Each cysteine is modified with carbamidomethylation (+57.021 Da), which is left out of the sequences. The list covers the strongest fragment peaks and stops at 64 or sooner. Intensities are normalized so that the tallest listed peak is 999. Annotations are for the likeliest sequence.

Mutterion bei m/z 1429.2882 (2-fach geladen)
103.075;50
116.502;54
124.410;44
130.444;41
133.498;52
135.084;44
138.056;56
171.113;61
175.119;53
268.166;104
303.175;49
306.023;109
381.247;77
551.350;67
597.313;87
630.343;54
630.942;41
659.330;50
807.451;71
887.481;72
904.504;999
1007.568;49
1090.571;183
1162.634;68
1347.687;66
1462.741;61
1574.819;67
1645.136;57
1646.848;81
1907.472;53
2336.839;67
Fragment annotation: [(175.12, "y1"), (303.18, "y3"), (597.31, "y5"), (807.45, "y7"), (904.50, "y8"), (1090.57, "y9"), (1347.69, "y11"), (1574.82, "y13"), (171.11, "b2"), (887.48, "y8-NH3"), (268.17, "PLG internal"), (381.25, "PLGL internal")]
Best hit: AVVPLGLYTGQLALNWAWPPIFFGAR (confidence 90%)
Chemical formula: C141H205N33O31
Calculated mass: 2856.5479 Da
Explained intensity: 63%
Bond coverage: 9 of 25
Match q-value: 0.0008
Organism: Homo sapiens
Order not fixed by the main ion series: A1-V2, V3-A13, L14-N15, W16-A17, P20-I21, G24-A25

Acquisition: Species: Homo sapiens. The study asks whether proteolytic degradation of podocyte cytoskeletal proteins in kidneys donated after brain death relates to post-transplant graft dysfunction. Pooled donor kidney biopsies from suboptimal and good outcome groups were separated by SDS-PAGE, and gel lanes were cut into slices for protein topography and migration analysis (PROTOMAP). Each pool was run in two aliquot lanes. Recorded for this sample: run type: fraction series; material: kidney cortex biopsy, pooled; fraction: gel slice 22. Proteins were subjected to digestion with trypsin. What were the spectra measured on? Q Exactive HF.